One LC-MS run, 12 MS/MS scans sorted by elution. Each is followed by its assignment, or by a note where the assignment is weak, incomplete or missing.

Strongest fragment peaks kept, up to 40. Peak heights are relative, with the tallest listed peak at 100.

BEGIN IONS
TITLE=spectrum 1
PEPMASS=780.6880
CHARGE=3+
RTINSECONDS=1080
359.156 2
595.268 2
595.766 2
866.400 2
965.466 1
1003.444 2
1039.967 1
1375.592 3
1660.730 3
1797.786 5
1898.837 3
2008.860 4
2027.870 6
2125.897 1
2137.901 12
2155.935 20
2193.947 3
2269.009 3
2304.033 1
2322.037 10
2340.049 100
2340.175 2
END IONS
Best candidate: AIQETHDAVADEGQC[Carbamidomethyl]RPEADK (prob. 0.99)
Theoretical neutral mass: 2339.0448 Da
Precursor error: -1.1 ppm
Stretches of unproven order: D7-A8, A10-D11, E12-A19
Assigned peaks:
595.268 y10^2
1375.592 y12
1660.730 y15
1797.786 y16
1898.837 y17
2027.870 y18
2155.935 y19
2269.009 y20
866.400 b8
965.466 b9
1039.967 b19^2
2193.947 b20
2137.901 y19-H2O
2340.049 prec
359.156 internal-QET
595.766 y10^2 isotope

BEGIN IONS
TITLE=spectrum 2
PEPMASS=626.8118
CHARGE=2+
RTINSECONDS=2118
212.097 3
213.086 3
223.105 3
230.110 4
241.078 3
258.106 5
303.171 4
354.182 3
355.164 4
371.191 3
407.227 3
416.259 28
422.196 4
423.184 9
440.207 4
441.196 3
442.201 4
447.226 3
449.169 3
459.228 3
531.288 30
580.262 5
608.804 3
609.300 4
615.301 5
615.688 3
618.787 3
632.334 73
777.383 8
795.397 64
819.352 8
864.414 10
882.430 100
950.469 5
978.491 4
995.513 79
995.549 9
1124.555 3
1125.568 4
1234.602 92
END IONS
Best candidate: QELSYTDIQR (prob. 0.99)
Theoretical neutral mass: 1251.6095 Da
Precursor error: -0.4 ppm
Stretches of unproven order: I8-R10
Assigned peaks:
416.259 y3
531.288 y4
632.334 y5
795.397 y6
882.430 y7
995.513 y8
1124.555 y9
258.106 b2
371.191 b3
777.383 y6-H2O
864.414 y7-H2O
978.491 y8-NH3
241.078 b2-NH3
441.196 b4-NH3
819.352 b7-H2O
230.110 a2
1125.568 y9 isotope

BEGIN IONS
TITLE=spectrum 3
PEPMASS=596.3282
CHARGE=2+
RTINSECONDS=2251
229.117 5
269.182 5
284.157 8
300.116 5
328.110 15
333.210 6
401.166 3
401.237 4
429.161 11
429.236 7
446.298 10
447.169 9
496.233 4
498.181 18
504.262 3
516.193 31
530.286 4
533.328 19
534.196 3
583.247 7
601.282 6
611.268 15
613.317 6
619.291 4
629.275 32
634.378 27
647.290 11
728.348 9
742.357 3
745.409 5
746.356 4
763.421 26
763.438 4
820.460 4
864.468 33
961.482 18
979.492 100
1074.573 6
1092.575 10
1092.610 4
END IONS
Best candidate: VLDTETSLVSK (prob. 0.99)
Theoretical neutral mass: 1190.6394 Da
Precursor error: +2.0 ppm
Stretches of unproven order: V9-K11
Assigned peaks:
333.210 y3
446.298 y4
533.328 y5
634.378 y6
763.421 y7
864.468 y8
979.492 y9
1092.575 y10
429.236 b4
746.356 b7
745.409 y7-H2O
961.482 y9-H2O
1074.573 y10-H2O
728.348 b7-H2O
401.237 a4
229.117 internal-LD
447.169 internal-DTET

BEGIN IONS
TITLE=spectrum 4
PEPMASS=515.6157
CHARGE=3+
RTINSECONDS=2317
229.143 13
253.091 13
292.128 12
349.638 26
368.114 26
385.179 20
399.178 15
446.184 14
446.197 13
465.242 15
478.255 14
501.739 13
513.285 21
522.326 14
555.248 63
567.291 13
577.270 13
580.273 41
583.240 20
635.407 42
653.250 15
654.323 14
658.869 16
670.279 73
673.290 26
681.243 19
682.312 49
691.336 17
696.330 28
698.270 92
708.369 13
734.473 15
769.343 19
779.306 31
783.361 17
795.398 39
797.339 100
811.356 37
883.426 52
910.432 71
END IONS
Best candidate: LDSKDDHVIVYLK (prob. 0.90)
Theoretical neutral mass: 1543.8246 Da
Precursor error: +0.4 ppm
Stretches of unproven order: L1-D2, S3-H7, V10-K13
Assigned peaks:
522.326 y4
635.407 y5
734.473 y6
658.869 y11^2
811.356 b7
910.432 b8
783.361 a7

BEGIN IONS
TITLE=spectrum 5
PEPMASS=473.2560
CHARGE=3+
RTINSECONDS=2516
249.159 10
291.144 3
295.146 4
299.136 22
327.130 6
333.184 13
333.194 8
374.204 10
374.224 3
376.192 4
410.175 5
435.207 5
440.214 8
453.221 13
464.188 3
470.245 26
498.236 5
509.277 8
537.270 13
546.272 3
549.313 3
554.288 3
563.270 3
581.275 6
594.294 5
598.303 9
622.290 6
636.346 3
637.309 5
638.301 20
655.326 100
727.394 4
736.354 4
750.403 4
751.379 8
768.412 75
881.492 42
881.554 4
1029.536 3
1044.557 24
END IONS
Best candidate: LIM[Oxidation]LGHSIMTASK (prob. 0.90)
Theoretical neutral mass: 1416.7469 Da
Precursor error: -0.5 ppm
Stretches of unproven order: L1-M3, L4-S7, M9-K13
Assigned peaks:
537.270 y5
1044.557 y10
374.204 b3
768.412 b7
881.492 b8
750.403 b7-H2O

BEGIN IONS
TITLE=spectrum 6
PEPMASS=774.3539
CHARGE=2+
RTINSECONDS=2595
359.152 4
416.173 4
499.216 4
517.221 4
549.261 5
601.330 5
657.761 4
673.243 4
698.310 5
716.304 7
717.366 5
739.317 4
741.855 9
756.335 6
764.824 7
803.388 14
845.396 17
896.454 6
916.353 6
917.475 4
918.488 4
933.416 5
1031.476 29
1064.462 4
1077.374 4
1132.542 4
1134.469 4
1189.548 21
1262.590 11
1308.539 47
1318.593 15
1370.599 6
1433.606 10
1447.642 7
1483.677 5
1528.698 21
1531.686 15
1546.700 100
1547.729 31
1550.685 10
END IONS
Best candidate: TQEGTWAC[Carbamidomethyl]C[Carbamidomethyl]PLPK (prob. 0.90)
Theoretical neutral mass: 1546.6908 Da
Precursor error: +1.6 ppm
Stretches of unproven order: T1-Q2, A7-K13
Assigned peaks:
845.396 y7
1031.476 y8
1132.542 y9
1189.548 y10
1318.593 y11
359.152 b3
416.173 b4
517.221 b5
499.216 b5-H2O
756.335 b7-H2O
916.353 b8-H2O
1077.374 b9-NH3

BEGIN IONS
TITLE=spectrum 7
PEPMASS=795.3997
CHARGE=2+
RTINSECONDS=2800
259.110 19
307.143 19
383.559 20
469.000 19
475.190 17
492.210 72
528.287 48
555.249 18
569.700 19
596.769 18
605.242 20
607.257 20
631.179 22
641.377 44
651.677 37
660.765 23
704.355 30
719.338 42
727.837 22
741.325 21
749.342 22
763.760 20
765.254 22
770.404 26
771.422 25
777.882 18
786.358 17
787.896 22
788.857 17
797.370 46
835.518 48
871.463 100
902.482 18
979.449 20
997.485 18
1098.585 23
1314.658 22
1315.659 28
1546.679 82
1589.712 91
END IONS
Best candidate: FQDTNITELPAGQR (prob. 0.90)
Theoretical neutral mass: 1588.7845 Da
Precursor error: +0.2 ppm
Stretches of unproven order: F1-Q2, D3-T4, N5-I6, P10-R14
Assigned peaks:
528.287 y5
641.377 y6
770.404 y7
871.463 y8
1098.585 y10
1314.658 y12
492.210 b4
719.338 b6
259.110 b2-NH3
475.190 b4-NH3
1315.659 y12 isotope

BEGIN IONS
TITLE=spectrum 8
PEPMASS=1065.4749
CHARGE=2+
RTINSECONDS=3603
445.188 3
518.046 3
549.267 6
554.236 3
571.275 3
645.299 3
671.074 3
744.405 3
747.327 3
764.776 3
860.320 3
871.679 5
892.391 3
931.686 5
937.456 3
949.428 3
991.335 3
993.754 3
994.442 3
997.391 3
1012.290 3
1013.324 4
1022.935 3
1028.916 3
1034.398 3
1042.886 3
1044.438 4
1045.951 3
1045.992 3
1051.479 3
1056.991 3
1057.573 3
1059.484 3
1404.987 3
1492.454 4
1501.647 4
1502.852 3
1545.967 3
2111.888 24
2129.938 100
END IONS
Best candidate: SGFSGINC[Carbamidomethyl]ETDQTVC[Carbamidomethyl]VIDK (prob. 0.60)
Assigned peaks:
549.267 b6
645.299 b7-H2O
2129.938 prec

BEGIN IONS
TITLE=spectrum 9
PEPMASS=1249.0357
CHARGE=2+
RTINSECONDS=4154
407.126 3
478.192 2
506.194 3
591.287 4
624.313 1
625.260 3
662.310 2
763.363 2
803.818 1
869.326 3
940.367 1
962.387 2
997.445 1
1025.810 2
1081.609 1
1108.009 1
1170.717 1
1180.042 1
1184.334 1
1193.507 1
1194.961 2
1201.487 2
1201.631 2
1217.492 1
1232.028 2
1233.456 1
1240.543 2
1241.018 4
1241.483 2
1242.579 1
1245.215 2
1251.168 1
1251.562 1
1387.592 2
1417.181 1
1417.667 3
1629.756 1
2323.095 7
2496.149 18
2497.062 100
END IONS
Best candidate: DSM[Oxidation]GVFTDAGLM[Oxidation]FESNTAGGTNSR (prob. 0.90)
Theoretical neutral mass: 2496.0533 Da
Precursor error: +1.4 ppm
Stretches of unproven order: D1-G4, F6-D8, G10-L11, F13-N16, G19-R24
Assigned peaks:
591.287 y6
662.310 y7
763.363 y8
1240.543 y12
1387.592 y13
407.126 b4
506.194 b5
869.326 b8
940.367 b9
1193.507 b12-CH4SO
478.192 a5
2497.062 prec

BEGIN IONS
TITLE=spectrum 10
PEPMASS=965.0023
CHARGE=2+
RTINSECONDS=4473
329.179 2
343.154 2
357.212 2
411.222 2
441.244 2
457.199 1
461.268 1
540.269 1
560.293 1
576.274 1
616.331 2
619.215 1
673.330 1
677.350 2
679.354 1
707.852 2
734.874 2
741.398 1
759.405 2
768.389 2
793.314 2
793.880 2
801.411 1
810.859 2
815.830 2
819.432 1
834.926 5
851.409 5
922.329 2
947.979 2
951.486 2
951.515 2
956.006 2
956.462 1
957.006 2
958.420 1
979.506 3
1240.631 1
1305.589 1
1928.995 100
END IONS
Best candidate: IFTVDLNFKPVDETYK (prob. 0.99)
Theoretical neutral mass: 1927.9931 Da
Precursor error: -1.6 ppm
Stretches of unproven order: I1-F2, T3-V4, N7-F8, P10-D12, T14-K16
Assigned peaks:
411.222 y3
540.269 y4
851.409 y7
979.506 y8
1240.631 y10
677.350 y11^2
734.874 y12^2
834.926 y14^2
461.268 b4
801.411 b14-H2O^2
956.006 prec-H2O^2
1928.995 prec

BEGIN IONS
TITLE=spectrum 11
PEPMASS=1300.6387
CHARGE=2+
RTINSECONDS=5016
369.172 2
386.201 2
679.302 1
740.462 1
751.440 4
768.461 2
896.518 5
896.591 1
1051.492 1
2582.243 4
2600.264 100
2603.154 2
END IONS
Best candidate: QSVAIGLVQPAPATFYDYYEPDR (prob. 0.60)
Assigned peaks:
679.302 y5
1051.492 y18^2
386.201 b4
768.461 b8
896.518 b9
369.172 b4-NH3
751.440 b8-NH3
740.462 a8
2600.264 prec

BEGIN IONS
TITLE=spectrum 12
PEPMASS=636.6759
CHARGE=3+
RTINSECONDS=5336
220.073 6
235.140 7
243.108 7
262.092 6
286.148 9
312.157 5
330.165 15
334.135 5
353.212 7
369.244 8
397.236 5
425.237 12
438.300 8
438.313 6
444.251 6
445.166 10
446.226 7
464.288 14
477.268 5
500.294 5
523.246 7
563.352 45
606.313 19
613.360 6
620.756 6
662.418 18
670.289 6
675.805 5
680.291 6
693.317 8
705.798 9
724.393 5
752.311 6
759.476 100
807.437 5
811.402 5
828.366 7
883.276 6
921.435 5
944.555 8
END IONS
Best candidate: DLTLYVSDGGQPVVGLFK (prob. 0.90)
Theoretical neutral mass: 1907.0040 Da
Precursor error: +1.0 ppm
Stretches of unproven order: D1-T3, L4-Y5, V6-G9, G10-Q11, G15-K18
Assigned peaks:
464.288 y4
563.352 y5
662.418 y6
759.476 y7
944.555 y9
330.165 b3
606.313 b5
724.393 y14-H2O^2
312.157 b3-H2O
425.237 b4-H2O
243.108 internal-GGQ
477.268 internal-TLYV

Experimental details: Proteins were digested with trypsin. Instrument: timsTOF Pro.